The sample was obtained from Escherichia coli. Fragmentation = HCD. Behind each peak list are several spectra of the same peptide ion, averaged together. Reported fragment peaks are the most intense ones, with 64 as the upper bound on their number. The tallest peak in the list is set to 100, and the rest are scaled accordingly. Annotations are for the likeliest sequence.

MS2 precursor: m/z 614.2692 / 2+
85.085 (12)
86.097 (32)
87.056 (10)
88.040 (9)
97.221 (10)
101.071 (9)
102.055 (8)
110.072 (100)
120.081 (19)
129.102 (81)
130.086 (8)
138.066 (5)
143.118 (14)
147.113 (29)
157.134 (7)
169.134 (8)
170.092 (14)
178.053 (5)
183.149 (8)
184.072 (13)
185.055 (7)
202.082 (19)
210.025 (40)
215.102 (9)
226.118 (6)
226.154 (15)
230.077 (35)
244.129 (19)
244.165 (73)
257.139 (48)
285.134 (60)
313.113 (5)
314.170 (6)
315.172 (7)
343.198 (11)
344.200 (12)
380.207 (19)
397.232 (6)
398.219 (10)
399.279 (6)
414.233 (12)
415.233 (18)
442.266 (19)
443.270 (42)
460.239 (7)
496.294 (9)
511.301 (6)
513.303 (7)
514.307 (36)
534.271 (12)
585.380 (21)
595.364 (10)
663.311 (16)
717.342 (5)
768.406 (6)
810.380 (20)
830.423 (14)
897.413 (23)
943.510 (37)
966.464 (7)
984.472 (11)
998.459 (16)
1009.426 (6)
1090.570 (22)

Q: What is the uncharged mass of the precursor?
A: Computed: 1226.524 Da. Method: (m/z − 1.00728) × 2.

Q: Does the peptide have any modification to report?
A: Yes. On the peptide: carbamidomethylation on C8.

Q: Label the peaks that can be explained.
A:
147.113: y1 +K
534.271: y4 +NC(cam)I
663.311: y5 +E
810.380: y6 +F
897.413: y7 +S
998.459: y8 +T
230.077: b2 +ND
129.102: y1-H2O
130.086: y1-NH3
313.113: b3-H2O
87.056: a1
202.082: a2
86.097: imm L/I
88.040: imm D
102.055: imm E
120.081: imm F

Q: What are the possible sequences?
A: NDTSFENC(cam)IK [very high]